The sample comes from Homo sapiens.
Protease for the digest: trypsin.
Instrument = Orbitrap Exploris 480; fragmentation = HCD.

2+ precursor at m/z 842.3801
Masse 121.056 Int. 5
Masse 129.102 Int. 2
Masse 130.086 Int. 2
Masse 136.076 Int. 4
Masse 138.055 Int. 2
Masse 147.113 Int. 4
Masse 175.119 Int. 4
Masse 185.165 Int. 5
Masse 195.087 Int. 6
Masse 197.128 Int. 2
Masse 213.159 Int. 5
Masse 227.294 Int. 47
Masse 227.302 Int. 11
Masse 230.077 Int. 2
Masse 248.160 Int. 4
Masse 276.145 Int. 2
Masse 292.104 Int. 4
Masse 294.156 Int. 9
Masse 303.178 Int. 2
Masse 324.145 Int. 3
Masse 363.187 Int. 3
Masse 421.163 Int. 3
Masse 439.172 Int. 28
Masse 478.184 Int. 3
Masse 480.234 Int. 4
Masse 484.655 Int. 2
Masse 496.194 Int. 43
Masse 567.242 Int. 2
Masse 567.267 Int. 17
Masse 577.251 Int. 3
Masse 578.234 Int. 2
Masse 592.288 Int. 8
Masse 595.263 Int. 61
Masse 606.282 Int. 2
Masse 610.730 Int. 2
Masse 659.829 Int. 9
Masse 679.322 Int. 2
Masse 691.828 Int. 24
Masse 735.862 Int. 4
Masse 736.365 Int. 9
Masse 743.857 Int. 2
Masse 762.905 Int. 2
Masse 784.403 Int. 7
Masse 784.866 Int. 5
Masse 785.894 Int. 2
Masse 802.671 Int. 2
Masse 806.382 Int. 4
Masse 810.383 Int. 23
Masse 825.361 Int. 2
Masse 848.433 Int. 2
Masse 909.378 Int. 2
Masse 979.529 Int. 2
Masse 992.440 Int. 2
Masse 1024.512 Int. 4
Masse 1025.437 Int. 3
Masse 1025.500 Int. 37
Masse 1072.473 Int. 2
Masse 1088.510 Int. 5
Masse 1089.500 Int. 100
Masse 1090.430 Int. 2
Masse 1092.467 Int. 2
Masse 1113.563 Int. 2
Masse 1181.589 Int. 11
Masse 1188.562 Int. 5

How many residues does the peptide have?
16 amino acid residues.

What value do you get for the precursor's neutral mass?
It is 1682.746 Da, since (m/z − 1.00728) × 2 gives that value.

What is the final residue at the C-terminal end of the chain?
The residue is arginine (R).

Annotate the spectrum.
175.119 is y1; 195.087 is int(HG); 197.128 is int(VP); 294.156 is int(HGV); 303.178 is y3; 324.145 is int(WH); 421.163 is b3-H2O; 439.172 is b3; 478.184 is b4-H2O; 480.234 is int(WHGV); 496.194 is b4; 567.267 is a5; 577.251 is b5-H2O; 592.288 is y6; 595.263 is b5; 659.829 is y14-CH4SO²⁺; 691.828 is y14²⁺; 784.866 is y15²⁺; 806.382 is y8; 810.383 is p-CH4SO²⁺; 992.440 is y10; 1025.500 is y11-CH4SO; 1072.473 is y11-NH3; 1089.500 is y11; 1092.467 is b10; 1181.589 is y13-CH4SO; 1188.562 is y12

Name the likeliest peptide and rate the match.
DWHGVPGQ(deam)VDAAM(ox)AGR
Assignment confidence: 95%
Runners-up: n/a